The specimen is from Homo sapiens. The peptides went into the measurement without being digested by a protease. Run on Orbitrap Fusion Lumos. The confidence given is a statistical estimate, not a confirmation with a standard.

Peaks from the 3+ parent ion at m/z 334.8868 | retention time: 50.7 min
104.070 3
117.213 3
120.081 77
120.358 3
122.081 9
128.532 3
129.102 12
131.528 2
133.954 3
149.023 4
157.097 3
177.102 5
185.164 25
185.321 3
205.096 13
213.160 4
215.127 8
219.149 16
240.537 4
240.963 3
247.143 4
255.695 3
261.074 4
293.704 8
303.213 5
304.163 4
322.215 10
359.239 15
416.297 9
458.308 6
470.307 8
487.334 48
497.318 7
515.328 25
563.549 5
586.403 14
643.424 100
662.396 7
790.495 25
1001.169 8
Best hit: IVFGVALRK
Reliability: 0.99
Competing matches: n/a
Modified residues: none; Chemical formula: C48H83N13O10; Matched intensity: 76%; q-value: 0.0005
Explained peaks:
m/z 643.424: y6
m/z 120.081: Imm-F
m/z 487.334: y4
m/z 185.164: a2
m/z 790.495: y7
m/z 219.149: int(VF-28)
m/z 586.403: y5
m/z 205.096: int(FG)
m/z 129.102: y1-18
m/z 322.215: y6^2
m/z 416.297: y3
m/z 293.704: y5^2
m/z 470.307: y4-17
m/z 177.102: int(FG-28)
m/z 303.213: y2
m/z 213.160: b2
m/z 304.163: int(VFG)
m/z 247.143: int(VF)
m/z 157.097: int(GV)